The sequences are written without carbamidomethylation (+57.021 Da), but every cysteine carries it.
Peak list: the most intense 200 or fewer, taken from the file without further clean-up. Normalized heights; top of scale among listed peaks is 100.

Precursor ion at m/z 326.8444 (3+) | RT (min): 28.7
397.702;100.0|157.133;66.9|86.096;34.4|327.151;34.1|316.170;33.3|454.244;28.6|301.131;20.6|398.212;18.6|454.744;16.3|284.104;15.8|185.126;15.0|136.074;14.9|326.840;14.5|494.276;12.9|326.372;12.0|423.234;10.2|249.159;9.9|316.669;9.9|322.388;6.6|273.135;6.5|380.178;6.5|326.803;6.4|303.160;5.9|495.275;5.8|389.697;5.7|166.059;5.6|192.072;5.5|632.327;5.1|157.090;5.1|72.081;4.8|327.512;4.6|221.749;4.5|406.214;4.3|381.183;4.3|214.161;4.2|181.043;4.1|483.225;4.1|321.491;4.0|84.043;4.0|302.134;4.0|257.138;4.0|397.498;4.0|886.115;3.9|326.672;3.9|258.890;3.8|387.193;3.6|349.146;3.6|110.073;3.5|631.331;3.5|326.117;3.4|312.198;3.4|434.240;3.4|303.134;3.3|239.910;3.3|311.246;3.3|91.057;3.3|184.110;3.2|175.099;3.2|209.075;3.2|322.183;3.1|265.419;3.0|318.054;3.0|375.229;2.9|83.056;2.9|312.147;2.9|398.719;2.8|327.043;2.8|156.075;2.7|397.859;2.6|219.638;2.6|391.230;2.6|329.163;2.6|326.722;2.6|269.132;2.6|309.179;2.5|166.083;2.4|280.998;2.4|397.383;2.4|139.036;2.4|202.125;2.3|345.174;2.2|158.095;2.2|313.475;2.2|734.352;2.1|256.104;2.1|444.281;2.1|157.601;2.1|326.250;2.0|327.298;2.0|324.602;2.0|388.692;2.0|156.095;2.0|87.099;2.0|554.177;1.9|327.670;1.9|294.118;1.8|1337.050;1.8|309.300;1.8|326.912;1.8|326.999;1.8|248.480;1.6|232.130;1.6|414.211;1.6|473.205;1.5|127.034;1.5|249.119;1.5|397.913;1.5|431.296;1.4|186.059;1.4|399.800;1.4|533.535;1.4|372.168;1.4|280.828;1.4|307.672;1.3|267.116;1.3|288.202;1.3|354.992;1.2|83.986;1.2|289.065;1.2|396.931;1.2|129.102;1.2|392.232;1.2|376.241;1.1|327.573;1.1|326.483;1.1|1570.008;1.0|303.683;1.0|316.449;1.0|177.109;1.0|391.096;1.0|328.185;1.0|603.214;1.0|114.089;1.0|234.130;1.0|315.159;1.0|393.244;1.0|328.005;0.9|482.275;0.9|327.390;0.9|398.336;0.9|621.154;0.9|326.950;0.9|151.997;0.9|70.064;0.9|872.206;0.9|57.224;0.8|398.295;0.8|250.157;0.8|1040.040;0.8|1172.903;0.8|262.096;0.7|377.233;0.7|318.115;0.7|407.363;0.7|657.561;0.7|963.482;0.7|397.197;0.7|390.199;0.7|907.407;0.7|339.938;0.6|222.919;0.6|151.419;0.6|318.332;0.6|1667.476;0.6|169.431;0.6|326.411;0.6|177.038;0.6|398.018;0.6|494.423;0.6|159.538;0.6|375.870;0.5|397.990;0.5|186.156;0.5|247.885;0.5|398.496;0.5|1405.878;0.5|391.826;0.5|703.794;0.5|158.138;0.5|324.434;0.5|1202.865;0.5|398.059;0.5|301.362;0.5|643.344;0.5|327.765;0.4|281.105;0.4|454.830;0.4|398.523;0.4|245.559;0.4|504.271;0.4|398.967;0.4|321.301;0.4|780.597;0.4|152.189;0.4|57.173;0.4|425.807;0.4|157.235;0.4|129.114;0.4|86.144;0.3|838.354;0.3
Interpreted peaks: 322.183 -> y2 | 423.234 -> y3 | 494.276 -> y4 | 631.331 -> y5 | 316.170 -> y5²⁺ | 397.702 -> y6²⁺ | 454.244 -> y7²⁺ | 185.126 -> b2 | 406.214 -> y3-NH3 | 388.692 -> y6-H2O²⁺ | 157.133 -> a2 | 273.135 -> internal YH-CO | 301.131 -> internal YH | 372.168 -> internal YHA | 414.211 -> internal IYH | 86.096 -> L/I immonium | 110.073 -> H immonium | 129.114 -> R immonium | 136.074 -> Y immonium | 87.099 -> L/I immonium isotope | 302.134 -> internal YH isotope | 316.669 -> y5²⁺ isotope | 454.744 -> y7²⁺ isotope
Matches: {"AIYHATFR": "confident, 99%"}
Mods: none
Matched intensity: 48%
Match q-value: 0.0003
Neutral mass: 977.511 Da
Residues the ladder does not order: F7-R8

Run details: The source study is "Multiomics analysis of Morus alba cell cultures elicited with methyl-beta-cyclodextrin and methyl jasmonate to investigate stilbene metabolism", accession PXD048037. Sample organism: Morus alba. Conditions of this sample: material: suspension culture cells; extract: total protein, phenol extraction, tryptic digest. Protease: trypsin. Fragmentation by CID; spectra measured on 6550 iFunnel Q-TOF LC/MS.